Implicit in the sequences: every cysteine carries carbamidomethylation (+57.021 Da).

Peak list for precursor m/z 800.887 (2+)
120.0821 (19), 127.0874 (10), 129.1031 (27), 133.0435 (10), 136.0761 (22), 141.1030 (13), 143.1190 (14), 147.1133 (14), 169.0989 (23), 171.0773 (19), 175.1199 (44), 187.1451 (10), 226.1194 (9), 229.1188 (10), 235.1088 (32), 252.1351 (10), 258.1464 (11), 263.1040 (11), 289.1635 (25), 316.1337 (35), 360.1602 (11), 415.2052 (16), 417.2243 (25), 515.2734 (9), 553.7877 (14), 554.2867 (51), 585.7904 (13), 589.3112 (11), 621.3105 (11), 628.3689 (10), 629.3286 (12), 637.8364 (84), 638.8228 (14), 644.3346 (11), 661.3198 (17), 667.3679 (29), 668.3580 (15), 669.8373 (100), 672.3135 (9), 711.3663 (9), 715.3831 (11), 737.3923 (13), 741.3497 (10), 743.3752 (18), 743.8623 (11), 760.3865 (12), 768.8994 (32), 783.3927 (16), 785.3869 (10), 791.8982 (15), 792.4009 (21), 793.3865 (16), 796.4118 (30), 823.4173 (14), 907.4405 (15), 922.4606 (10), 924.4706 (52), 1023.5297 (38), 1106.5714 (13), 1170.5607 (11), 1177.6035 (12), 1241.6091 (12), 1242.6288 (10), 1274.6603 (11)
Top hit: DFPAM[Oxidation]VQELHQGGR
Match confidence: 99%
Molecular formula: C68H105N21O22S | Explained intensity: 61% | Protein's organism: Homo sapiens | Precursor neutral mass: 1599.759 Da
Fragment annotation: 120.08 is immonium F, 141.10 is internal PA-CO, 169.10 is internal PA, 175.12 is y1, 235.11 is a2, 263.10 is b2, 289.16 is y3, 316.13 is internal PAM[Oxidation], 360.16 is b3, 415.21 is internal PAM[Oxidation]V, 417.22 is y4, 554.29 is y5, 585.79 is y10++, 589.31 is y11-CH4SO++, 621.31 is y11++, 637.84 is y12-CH4SO++, 661.32 is y12-NH3++, 667.37 is y6, 669.84 is y12++, 743.38 is y13++, 796.41 is y7, 907.44 is y8-NH3, 924.47 is y8, 1023.53 is y9, 1106.57 is y10-CH4SO, 1241.61 is y11, 1274.66 is y12-CH4SO

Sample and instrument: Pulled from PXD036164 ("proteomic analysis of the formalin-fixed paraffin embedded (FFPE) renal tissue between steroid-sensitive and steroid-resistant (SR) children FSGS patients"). The biological source of the sample is Homo sapiens. Sample details: material: kidney biopsy, formalin-fixed paraffin-embedded; clinical group: focal segmental glomerulosclerosis (children). The peptides come from proteins digested with trypsin. Instrument: Q Exactive HF, HCD.